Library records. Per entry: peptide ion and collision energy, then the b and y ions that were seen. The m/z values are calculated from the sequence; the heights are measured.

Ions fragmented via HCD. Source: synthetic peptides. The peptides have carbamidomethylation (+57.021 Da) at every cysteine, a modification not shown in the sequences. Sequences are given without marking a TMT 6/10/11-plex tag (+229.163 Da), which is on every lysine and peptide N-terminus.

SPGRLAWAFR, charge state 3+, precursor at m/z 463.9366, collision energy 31
175.12 100 y1
314.19 42 b4(2+)
317.20 25 b1
322.19 5 y2
393.22 21 y3
406.25 9 b6(2+)
471.28 14 b3
499.29 29 b7(2+)
534.81 72 b8(2+)
537.30 21 y9(2+)
579.30 42 y4
608.35 50 b9(2+)
650.34 31 y5
763.42 28 y6

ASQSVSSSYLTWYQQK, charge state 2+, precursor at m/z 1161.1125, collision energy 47
301.21 90 b1
376.28 51 y1
388.24 67 b2
504.33 24 y2
516.30 76 b3
603.33 100 b4
632.39 11 y3
702.40 31 b5
789.43 26 b6
795.46 8 y4
876.46 17 b7
963.49 17 b8
1126.56 6 b9

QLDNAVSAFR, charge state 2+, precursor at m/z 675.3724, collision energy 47
175.12 100 y1
322.19 15 y2
358.23 91 b1
393.22 11 y3
440.22 2 y8(2+)
471.31 29 b2
480.26 12 y4
586.34 84 b3
650.36 10 y6
700.38 93 b4
764.40 36 y7
771.42 46 b5
870.49 6 b6
879.43 5 y8
957.52 4 b7
992.52 4 y9

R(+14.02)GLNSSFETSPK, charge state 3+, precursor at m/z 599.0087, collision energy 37
200.65 2 b1(2+)
237.17 32 y2(2+)
280.68 5 y3(2+)
342.72 3 b4(2+)
376.28 32 y1
386.24 8 b5(2+)
400.29 2 b1
429.75 30 b6(2+)
457.31 2 b2
473.33 100 y2
503.29 18 b7(2+)
560.36 28 y3
567.81 47 b8(2+)
618.33 14 b9(2+)
661.41 32 y4
661.85 4 b10(2+)
684.44 2 b4
771.47 2 b5
790.45 11 y5
858.50 11 b6
937.52 3 y6
1005.57 5 b7
1024.55 2 y7
1134.61 6 b8

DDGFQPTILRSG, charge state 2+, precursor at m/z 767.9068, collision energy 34
163.07 4 y2
319.17 12 y3
345.20 48 b1
432.26 12 y4
460.22 100 b2
517.25 24 b3
545.34 6 y5
646.39 3 y6
664.31 38 b4
686.87 37 b10(2+)
730.39 7 b11(2+)
743.44 44 y7
792.37 94 b5
871.50 10 y8
889.43 2 b6
990.47 17 b7
1018.57 6 y9
1075.59 68 y10
1103.56 9 b8
1190.62 23 y11
1216.64 5 b9

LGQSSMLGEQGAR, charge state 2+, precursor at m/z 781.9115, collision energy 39
175.12 100 y1
246.16 9 y2
303.18 17 y3
343.25 67 b1
400.28 37 b2
431.24 77 y4
528.33 45 b3
560.28 6 y5
615.37 25 b4
617.30 25 y6
702.40 61 b5
730.38 19 y7
833.44 73 b6
861.42 15 y8
946.52 33 b7
948.46 19 y9
1003.54 28 b8
1035.49 24 y10
1132.59 29 b9
1163.55 8 y11
1220.57 74 y12
1260.65 6 b10
1317.67 6 b11

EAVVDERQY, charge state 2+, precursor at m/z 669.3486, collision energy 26
182.08 2 y1
310.14 2 y2
359.21 6 b1
430.25 5 b2
466.24 6 y3
514.78 14 b7(2+)
529.32 9 b3
578.81 8 b8(2+)
595.28 93 y4
628.39 10 b4
710.31 2 y5
743.41 100 b5
809.38 3 y6
872.46 10 b6
908.45 3 y7
979.48 7 y8

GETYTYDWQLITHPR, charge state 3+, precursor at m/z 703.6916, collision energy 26
175.12 6 y1
255.64 3 y4(2+)
272.17 42 y2
312.18 5 y5(2+)
368.73 10 y6(2+)
409.23 24 y3
416.23 3 b2
432.76 6 y7(2+)
510.28 53 y4
517.28 9 b3
525.80 16 y8(2+)
583.31 9 y9(2+)
623.36 57 y5
664.84 4 y10(2+)
680.35 25 b4
736.45 74 y6
781.39 37 b5
864.51 38 y7
919.45 8 b13(2+)
944.46 22 b6
1050.58 12 y8
1059.48 100 b7
1165.61 11 y9
1245.56 18 b8
1328.67 2 y10
1373.62 11 b9
1486.71 3 b10

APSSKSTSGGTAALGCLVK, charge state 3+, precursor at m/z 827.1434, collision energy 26
301.21 60 b1
376.28 65 y1
465.29 9 b5(2+)
475.34 29 y2
508.81 6 b6(2+)
559.33 13 b7(2+)
588.43 15 y3
602.85 10 b8(2+)
631.36 8 b9(2+)
659.87 9 b10(2+)
710.40 28 b11(2+)
745.91 50 b12(2+)
748.46 19 y4
781.43 88 b13(2+)
805.48 86 y5
837.97 100 b14(2+)
866.49 24 b15(2+)
918.56 21 y6
946.50 17 b16(2+)
989.60 15 y7
1003.04 18 b17(2+)
1052.58 17 b18(2+)
1060.64 6 y8
1090.11 60 y18(2+)

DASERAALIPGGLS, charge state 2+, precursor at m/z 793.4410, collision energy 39
106.05 3 y1
219.13 11 y2
333.18 4 y4
345.20 93 b1
416.23 51 b2
430.23 82 y5
465.75 56 b7(2+)
503.27 17 b3
522.29 100 b8(2+)
543.31 5 y6
578.83 54 b9(2+)
627.36 12 b10(2+)
632.31 22 b4
655.87 18 b11(2+)
684.38 28 b12(2+)
727.43 14 y8
740.92 10 b13(2+)
788.41 9 b5
859.45 4 b6
930.48 17 b7
954.57 10 y10
1043.57 44 b8
1156.65 23 b9
1241.68 27 y13
1367.75 6 b12

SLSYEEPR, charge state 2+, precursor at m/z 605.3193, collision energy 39
175.12 16 y1
272.17 100 y2
317.20 12 b1
401.21 7 y3
430.29 9 b2
517.32 14 b3
530.26 1 y4
680.38 11 b4
693.32 2 y5
780.35 4 y6
809.42 26 b5
893.44 3 y7
938.47 22 b6

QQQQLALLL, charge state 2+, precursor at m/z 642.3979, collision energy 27
132.10 9 y1
245.19 43 y2
358.27 6 y3
486.29 3 b2
614.35 6 b3
742.40 34 b4
855.49 17 b5
926.53 100 b6
1039.61 69 b7

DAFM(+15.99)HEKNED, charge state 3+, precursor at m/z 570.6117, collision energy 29
345.20 19 b1
377.13 6 y3
416.23 13 b2
424.20 65 b5(2+)
432.22 2 y5(2+)
488.72 100 b6(2+)
500.75 63 y6(2+)
563.30 48 b3
574.27 8 y7(2+)
667.35 10 b7(2+)
683.32 8 y9(2+)
710.34 31 b4
734.39 46 y4
863.43 29 y5
1000.49 12 y6